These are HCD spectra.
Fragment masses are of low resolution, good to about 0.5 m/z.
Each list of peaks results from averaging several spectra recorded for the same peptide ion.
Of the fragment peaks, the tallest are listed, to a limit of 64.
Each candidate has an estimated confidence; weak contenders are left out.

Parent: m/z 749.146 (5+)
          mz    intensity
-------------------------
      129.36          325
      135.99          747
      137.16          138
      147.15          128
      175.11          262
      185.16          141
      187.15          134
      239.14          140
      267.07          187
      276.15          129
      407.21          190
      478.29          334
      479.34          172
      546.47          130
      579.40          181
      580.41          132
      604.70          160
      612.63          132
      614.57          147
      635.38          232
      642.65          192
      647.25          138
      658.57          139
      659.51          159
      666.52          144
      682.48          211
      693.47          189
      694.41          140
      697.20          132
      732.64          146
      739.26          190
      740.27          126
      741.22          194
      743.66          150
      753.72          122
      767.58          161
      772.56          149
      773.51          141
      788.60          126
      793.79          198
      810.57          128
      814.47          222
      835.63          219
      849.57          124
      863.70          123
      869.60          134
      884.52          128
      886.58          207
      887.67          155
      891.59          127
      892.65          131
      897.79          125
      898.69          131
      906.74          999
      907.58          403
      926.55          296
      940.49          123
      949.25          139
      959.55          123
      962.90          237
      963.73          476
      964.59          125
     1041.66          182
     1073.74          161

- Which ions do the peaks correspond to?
    135.99 imm. Y
  175.11 y1
  239.14 b2
  276.15 y2
  407.21 y3
  478.29 y4
  579.40 y5
  659.51 b6
  682.48 b13 2+
  693.47 y6
  767.58 b15 2+
  772.56 b7
  886.58 b8
  906.74 b17 2+

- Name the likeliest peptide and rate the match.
    THLGHLLNPGDHALGYDLYGANLNDDDM(+15.99)NTAMTR (prob. 99%)

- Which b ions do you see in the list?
  b2, b6, b7, b8, b13, b15 and b17.

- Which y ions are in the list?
  y1, y2, y3, y4, y5 and y6.

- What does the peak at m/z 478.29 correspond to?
  Ion: y4. m/z: 478.29. Corresponds to the last 4 residues (AMTR), charge 1+.